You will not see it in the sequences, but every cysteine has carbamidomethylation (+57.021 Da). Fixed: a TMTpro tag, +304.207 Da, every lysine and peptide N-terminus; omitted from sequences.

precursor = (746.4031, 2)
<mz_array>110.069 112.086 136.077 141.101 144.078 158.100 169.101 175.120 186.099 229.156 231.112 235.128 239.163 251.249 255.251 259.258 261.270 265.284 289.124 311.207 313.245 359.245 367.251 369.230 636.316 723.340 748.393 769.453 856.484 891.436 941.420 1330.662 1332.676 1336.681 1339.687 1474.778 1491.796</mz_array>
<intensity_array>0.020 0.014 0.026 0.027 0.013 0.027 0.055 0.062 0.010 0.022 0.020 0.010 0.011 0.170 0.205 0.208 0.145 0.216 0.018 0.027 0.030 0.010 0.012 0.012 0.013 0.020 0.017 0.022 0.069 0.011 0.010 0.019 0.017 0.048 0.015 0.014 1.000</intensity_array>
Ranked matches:
1. SEDSPAIEAIR 0.80
Precursor neutral mass: 1490.792 Da
Interpreted peaks:
m/z 112.086: imm R-NH3
m/z 175.120: y1
m/z 359.245: y3
m/z 636.316: b3
m/z 723.340: b4
m/z 769.453: y7
m/z 856.484: y8
m/z 891.436: b6
m/z 1491.796: precursor

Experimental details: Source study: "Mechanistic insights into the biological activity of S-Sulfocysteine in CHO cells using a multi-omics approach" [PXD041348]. Sample: Cricetulus griseus. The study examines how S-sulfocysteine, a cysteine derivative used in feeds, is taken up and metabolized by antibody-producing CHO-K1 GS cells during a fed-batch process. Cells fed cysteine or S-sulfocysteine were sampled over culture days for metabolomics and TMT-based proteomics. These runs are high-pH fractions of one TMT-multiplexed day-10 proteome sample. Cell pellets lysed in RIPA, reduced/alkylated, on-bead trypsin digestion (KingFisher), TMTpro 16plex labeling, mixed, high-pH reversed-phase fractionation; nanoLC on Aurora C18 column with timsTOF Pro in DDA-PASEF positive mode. Conditions of this sample: run type: fraction series; strain: CHO-K1 GS; material: cells; extract: tryptic peptides, high pH reversed-phase fraction; fraction: fraction 1. Proteins were cut into peptides with trypsin. Which instrument? timsTOF Pro.